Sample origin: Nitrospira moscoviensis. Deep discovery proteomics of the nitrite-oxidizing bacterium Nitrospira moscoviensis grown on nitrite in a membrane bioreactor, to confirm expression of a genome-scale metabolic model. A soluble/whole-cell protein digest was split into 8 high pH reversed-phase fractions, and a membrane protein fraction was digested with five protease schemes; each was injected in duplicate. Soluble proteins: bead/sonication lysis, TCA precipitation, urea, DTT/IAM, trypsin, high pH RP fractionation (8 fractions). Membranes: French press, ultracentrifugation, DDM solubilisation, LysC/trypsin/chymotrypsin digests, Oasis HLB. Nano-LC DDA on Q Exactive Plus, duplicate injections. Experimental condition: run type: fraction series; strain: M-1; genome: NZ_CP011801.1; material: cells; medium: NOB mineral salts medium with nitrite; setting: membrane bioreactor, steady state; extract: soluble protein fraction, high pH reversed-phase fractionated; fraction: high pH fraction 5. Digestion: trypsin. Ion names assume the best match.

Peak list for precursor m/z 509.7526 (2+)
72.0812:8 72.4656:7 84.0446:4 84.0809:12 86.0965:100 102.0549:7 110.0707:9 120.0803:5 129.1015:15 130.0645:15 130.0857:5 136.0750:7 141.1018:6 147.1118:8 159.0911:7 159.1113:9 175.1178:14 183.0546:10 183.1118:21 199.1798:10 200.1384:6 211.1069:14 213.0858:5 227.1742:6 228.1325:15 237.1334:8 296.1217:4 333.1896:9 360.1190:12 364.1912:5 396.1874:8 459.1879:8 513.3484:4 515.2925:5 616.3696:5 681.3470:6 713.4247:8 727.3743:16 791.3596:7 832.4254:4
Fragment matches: 147.1118: y1+ +K | 333.1896: y2+ +W | 396.1874: y6++ | 228.1325: b2+ +LN | 129.1015: y1-H2O+ | 130.0857: y1-NH3+ | 727.3743: y6-CH4SO+ | 364.1912: y6-CH4SO++ | 211.1069: b2-NH3+ | 200.1384: a2+ | 213.0858: internal PD | 459.1879: internal PDM[Oxidation]V | 72.0812: Imm-V | 84.0809: Imm-K-NH3 | 86.0965: Imm-L/I | 159.0911: Imm-W
Peptide call: LNPDM[Oxidation]VWK, probability 0.90
Mods: oxidation on M5
Formula: C46H71N11O13S
Share of listed intensity explained: 55%
Protein match: 2Fe-2S Ferredoxin (NITMOv2_1739, A0A0K2GBB0)
Protein positions: 101-108
Order taken from the database: L1-N2, P3-V6